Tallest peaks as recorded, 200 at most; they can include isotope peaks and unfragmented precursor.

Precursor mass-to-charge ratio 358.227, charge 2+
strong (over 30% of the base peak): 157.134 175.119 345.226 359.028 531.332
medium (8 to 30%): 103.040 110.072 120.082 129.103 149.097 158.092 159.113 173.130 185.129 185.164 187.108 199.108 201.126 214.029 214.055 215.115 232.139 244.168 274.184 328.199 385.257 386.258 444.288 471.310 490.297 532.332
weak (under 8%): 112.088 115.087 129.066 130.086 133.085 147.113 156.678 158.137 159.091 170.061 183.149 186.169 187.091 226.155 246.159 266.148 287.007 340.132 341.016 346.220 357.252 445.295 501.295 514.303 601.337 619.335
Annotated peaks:
y5: 531.33
a2: 157.13
y1: 175.12
y3: 345.23
y5 13C: 532.33
b2: 185.13
int SV: 187.11
a3: 244.17
y1-NH3: 158.09
y4: 444.29
y3-NH3: 328.20
int SV-CO: 159.11
y2-NH3: 215.12
y2: 232.14
a2 13C: 158.14
immonium R-NH3: 112.09
y4 13C: 445.30
y5-NH3: 514.30
Ranking: {"ALSVIGR": "almost certain, 98%"}
Chemical formula: C31H58N10O9; Calculated monoisotopic mass: 714.4388 Da; Matched intensity: 58%; Bonds covered: 5 of 6; Species: Mycobacterium tuberculosis; Observed mass: 714.439 Da

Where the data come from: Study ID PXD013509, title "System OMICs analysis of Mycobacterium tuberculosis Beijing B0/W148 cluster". The biological material was derived from Mycobacterium tuberculosis. The sample: material: cells; medium: Middlebrook 7H9 with OADC; extract: whole-cell lysate, in-gel trypsin digest. Proteolytic enzyme: trypsin. Source instrument: Q Exactive.